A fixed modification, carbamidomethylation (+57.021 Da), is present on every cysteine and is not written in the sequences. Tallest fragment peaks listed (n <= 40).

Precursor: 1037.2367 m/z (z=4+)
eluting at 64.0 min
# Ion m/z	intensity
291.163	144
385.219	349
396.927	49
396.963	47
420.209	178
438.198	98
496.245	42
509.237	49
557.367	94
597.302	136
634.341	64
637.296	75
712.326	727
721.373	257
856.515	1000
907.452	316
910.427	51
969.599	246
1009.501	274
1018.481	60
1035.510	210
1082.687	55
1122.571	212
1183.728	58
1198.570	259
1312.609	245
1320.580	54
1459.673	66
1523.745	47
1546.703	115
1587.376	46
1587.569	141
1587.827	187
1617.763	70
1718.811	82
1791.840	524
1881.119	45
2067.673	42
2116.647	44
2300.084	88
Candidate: RIDPDDPTVILQCHMPPNEAQTASFNYQWSTIESGK [secure]
Formula: C180H273N49O60S2 | Theoretical neutral mass: 4144.9259 Da | Error: -2.0 ppm | Intensity explained: 69% | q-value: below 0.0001 | Precursor neutral mass: 4144.918 Da | Residues whose order the peaks leave open: R1-D3, P4-D5, P7-T8, L11-C13, H14-M15, P16-A20, T31-I32, S34-K36
Fragment annotation:
291.163  y3
385.219  b3
420.209  y4
438.198  internal PPNE
496.245  b9-H2O++
509.237  internal PPNEA
597.302  b5
634.341  y6
637.296  internal PPNEAQ
712.326  b6
721.373  y7
907.452  y8
910.427  b8
1009.501  b9
1018.481  y9-NH3
1035.510  y9
1122.571  b10
1198.570  y10
1312.609  y11
1459.673  y12
1523.745  b13
1546.703  y13
1617.763  y14
1718.811  y15
1791.840  b15
2300.084  b20

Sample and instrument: Sample source (organism): Schistosoma mansoni. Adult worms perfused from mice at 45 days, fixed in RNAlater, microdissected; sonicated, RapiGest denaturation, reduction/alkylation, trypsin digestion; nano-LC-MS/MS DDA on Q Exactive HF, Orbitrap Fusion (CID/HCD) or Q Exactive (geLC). Sample conditions: material: esophageal fragment; time: adult, 45 days after mouse infection. Enzyme: trypsin.